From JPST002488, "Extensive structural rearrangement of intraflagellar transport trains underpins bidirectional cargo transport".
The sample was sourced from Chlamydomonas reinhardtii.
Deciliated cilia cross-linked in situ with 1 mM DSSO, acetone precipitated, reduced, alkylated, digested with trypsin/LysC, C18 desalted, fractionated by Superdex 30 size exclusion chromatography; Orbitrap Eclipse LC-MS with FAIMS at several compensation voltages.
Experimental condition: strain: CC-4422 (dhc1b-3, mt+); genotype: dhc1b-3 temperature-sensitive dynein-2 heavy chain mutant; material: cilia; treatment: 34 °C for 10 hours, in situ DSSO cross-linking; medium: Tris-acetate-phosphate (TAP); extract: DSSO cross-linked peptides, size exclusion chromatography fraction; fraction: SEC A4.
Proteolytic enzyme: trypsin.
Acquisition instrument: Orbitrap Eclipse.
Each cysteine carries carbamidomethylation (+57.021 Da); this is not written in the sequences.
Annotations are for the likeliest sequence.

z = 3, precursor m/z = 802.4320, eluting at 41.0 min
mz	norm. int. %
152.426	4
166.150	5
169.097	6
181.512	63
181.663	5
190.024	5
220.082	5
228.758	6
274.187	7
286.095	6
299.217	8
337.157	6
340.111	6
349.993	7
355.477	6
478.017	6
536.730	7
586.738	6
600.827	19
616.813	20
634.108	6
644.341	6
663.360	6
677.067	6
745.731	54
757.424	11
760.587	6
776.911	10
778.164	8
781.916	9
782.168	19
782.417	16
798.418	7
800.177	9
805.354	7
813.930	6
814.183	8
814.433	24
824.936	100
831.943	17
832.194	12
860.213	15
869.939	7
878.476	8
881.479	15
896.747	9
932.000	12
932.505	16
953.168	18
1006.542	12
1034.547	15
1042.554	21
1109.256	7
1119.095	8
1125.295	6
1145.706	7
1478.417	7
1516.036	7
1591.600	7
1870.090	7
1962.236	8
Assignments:
- y2, 274.187
- b7, 644.341
- y12^2, 663.360
- y21^3, 745.731
- b8, 757.424
- y15^2, 824.936
- y16^2, 881.479
- y17^2, 932.000
- y17^2 M+1, 932.505
- y9, 1042.554
Ranked matches:
#1 GLPAGFTLPPEVPSPESLRGEVR | 90%
Modified residues: none | Chemical formula: C108H173N29O33 | Share of listed intensity explained: 32% | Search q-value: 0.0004 | From protein: Uncharacterized protein (CHLRE_09g387912v5, A0A2K3DDV8) | Position in protein: 88-110 | Protein's organism: Chlamydomonas reinhardtii | Observed mass: 2404.274 Da | Order not shown by the fragments: G1-L2, P3-F6, P9-E11, V12-S14, P15-E21, V22-R23